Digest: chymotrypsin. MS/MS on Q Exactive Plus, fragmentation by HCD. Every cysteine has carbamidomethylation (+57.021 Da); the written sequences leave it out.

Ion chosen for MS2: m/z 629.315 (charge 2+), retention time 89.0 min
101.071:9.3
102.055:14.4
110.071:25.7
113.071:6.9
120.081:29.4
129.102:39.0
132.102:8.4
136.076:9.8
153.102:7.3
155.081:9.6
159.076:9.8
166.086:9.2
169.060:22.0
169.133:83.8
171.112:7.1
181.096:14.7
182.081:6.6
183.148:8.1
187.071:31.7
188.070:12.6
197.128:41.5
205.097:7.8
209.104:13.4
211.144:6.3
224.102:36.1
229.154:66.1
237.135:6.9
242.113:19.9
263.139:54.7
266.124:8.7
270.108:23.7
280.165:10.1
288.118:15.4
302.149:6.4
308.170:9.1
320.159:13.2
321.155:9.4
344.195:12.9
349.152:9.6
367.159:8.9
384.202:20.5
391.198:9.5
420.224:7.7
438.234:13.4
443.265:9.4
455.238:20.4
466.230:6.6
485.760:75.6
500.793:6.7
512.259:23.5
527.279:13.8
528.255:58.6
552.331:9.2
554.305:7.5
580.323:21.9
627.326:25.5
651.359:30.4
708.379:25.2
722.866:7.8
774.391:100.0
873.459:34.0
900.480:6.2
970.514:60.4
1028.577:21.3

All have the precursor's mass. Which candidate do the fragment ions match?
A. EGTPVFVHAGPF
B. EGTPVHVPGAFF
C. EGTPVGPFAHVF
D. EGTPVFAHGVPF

A, i.e. EGTPVFVHAGPF.

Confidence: firm
Ions assigned: a1 at 102.055; imm(H) at 110.071; imm(F) at 120.081; internal-GP at 155.081; a2 at 159.076; y1 at 166.086; b2-H2O at 169.060; internal-PV-CO at 169.133; b2 at 187.071; internal-PV at 197.128; internal-HA at 209.104; internal-VH at 237.135; y2 at 263.139; internal-HAG at 266.124; b3-H2O at 270.108; b3 at 288.118; y3-H2O at 302.149; internal-VHA at 308.170; y3 at 320.159; internal-PVF at 344.195; b4-H2O at 367.159; internal-FVH at 384.202; y4 at 391.198; internal-PVFV at 443.265; internal-FVHA at 455.238; b5-H2O at 466.230; y9++ at 485.760; y10-H2O++ at 527.279; y5 at 528.255; internal-PVFVH at 580.323; y6 at 627.326; internal-PVFVHA at 651.359; y7 at 774.391; y8 at 873.459; y9 at 970.514